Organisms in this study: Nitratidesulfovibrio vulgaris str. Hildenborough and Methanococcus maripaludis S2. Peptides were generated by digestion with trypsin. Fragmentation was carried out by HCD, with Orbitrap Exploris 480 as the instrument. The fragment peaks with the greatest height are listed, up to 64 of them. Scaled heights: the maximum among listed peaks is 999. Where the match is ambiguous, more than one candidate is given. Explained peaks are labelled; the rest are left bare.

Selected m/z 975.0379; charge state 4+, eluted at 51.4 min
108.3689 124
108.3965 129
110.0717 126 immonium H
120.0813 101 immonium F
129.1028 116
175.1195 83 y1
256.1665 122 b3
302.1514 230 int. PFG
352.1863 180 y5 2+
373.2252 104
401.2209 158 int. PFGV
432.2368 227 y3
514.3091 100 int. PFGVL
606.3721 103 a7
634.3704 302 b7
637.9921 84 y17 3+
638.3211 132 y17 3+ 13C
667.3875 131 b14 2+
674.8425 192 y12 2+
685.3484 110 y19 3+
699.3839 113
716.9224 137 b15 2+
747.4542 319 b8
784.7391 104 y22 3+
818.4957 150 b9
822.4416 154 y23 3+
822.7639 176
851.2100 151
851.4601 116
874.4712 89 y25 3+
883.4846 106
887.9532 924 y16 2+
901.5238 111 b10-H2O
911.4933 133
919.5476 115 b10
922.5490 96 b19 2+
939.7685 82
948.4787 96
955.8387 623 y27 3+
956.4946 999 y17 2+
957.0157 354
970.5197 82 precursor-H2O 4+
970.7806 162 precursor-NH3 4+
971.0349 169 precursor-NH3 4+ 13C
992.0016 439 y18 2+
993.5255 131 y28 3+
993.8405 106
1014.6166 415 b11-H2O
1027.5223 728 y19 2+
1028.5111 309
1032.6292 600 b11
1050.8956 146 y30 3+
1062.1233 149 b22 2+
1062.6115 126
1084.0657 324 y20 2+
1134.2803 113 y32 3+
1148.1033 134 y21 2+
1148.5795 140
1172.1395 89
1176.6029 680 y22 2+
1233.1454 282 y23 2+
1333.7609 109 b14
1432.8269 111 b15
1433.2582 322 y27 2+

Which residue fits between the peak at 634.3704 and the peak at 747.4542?
The interval measures 113.0838 and matches leucine or isoleucine (L/I), residue mass 113.0841.

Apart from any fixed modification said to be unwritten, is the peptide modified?
Modifications to report: none.

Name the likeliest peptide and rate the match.
* AALLGAHIATIPFGVLGQLAAHPLTDAGLAAFDRDWAR, near certain, 99%

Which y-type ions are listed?
y1, y3, y5, y12, y16, y17, y18, y19, y20, y21, y22, y23, y25, y27, y28, y30 and y32.

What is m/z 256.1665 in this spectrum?
m/z 256.1665 is b3: the first 3 residues (AAL), charge 1+.

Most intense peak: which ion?
m/z 956.4946, ion y17 2+, the last 17 residues (HPLTDAGLAAFDRDWAR), charge 2+.

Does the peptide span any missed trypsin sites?
Uncut after R34; total 1.